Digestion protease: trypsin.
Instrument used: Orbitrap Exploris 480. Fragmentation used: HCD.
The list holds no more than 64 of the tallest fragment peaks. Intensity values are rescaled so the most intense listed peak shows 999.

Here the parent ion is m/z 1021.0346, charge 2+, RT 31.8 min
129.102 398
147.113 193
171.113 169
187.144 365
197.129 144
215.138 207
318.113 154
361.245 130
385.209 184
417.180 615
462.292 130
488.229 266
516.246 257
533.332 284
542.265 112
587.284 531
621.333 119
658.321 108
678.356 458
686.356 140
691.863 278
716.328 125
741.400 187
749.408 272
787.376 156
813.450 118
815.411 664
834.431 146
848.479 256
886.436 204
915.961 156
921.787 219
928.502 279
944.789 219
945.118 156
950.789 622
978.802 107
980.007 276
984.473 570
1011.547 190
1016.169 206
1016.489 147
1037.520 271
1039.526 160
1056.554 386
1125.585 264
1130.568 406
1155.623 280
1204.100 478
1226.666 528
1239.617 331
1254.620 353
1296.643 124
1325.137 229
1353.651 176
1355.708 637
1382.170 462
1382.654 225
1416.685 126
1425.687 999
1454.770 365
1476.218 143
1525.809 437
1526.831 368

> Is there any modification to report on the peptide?
No, none.

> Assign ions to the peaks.
y1 +K: 147.113
y6: 621.333
y7 +G: 678.356
y9 +IH: 928.502
y10 +Q: 1056.554
y11 +V: 1155.623
y13 +EA: 1355.708
y14 +V: 1454.770
y15 +A: 1525.809
b2 +VA: 171.113
b4 +MD: 417.180
b5 +V: 516.246
b6 +A: 587.284
b7 +V: 686.356
b8 +E: 815.411
b9 +A: 886.436
b12 +VQI: 1226.666
y1-H2O: 129.102
y10-NH3: 1039.526
internal-AMD: 318.113
internal-DVAV: 385.209

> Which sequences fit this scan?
{"VAMDVAVEAVQIHGGNGFVK": 0.99}

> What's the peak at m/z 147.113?
The ion y1 gives the peak at m/z 147.113; it corresponds to the last residue (K), charge 1+.